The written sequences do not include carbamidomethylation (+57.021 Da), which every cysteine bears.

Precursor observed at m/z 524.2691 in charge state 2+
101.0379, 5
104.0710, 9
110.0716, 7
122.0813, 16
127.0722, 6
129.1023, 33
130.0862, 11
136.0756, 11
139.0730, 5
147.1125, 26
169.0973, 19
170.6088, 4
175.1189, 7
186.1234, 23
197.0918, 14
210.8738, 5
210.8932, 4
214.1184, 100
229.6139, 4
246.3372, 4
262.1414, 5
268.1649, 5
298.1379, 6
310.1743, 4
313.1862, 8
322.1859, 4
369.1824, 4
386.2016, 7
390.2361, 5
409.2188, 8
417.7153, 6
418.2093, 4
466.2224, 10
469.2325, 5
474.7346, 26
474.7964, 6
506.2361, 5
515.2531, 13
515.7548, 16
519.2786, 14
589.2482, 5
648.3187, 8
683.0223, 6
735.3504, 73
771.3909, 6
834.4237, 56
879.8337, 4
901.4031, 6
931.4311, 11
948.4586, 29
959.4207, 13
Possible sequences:
- VNVSEEKDK, 99%
Modifications: none | Calculated monoisotopic mass: 1046.5244 Da | Error: -0.7 ppm | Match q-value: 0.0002 | Neutral mass: 1046.524 Da | Order not fixed by the main ion series: none
Annotation: [(129.1023, "y1-H2O"), (130.0862, "y1-NH3"), (147.1125, "y1"), (186.1234, "a2"), (197.0918, "b2-NH3"), (214.1184, "b2"), (262.1414, "y2"), (313.1862, "b3"), (390.2361, "y3"), (417.7153, "y7^2"), (466.2224, "y8-NH3^2"), (474.7346, "y8^2"), (515.7548, "precursor-NH3^2"), (519.2786, "y4"), (648.3187, "y5"), (735.3504, "y6"), (834.4237, "y7"), (931.4311, "y8-NH3"), (948.4586, "y8")]

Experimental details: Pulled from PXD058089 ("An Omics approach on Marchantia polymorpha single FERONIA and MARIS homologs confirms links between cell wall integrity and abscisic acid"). Organism(s): Marchantia polymorpha. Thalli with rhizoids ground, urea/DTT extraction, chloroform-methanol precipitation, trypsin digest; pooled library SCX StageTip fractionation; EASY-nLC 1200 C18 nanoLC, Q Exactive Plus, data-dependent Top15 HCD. Experimental condition: run type: fraction series; material: thallus with rhizoids; pooled conditions: Tak-1, Tak-2, Mpfer-1, Mpmri-1; extract: strong cation exchange fractionation; fraction: SCX fraction 6. The digesting enzyme was trypsin. Instrument and fragmentation method: Q Exactive Plus, HCD.